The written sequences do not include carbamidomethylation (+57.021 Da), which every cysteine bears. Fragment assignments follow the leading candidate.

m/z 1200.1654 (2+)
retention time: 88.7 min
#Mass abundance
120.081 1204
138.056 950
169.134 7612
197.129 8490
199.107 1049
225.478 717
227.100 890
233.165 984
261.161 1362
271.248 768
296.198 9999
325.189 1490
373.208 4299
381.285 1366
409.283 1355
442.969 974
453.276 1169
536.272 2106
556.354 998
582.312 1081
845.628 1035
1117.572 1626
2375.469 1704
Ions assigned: y3 373.21 | y4 536.27 | y9 1117.57 | b2 261.16 | b5 556.35 | a2 233.17 | internal PVV 296.20 | internal LNP 325.19 | internal PVVL 409.28 | internal PLLEE 582.31 | immonium F 120.08
Top candidate: LFPVVLSAEVLNPLLEEYPEK (confidence 90%)
Chemical formula: C114H179N23O33; Calculated mass: 2398.3036 Da; Mass error: +5.3 ppm; Protein match: Transcription elongation factor GreA (greA, A0AA87NKW6); Order not fixed by the main ion series: L1-F2, P3-V5, L6-N12, P13-E17, P19-K21

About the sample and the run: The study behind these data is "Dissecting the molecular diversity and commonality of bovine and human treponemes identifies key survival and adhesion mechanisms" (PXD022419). Conditions of this sample: material: cell pellet. Digest: trypsin. Spectrometer: Q Exactive.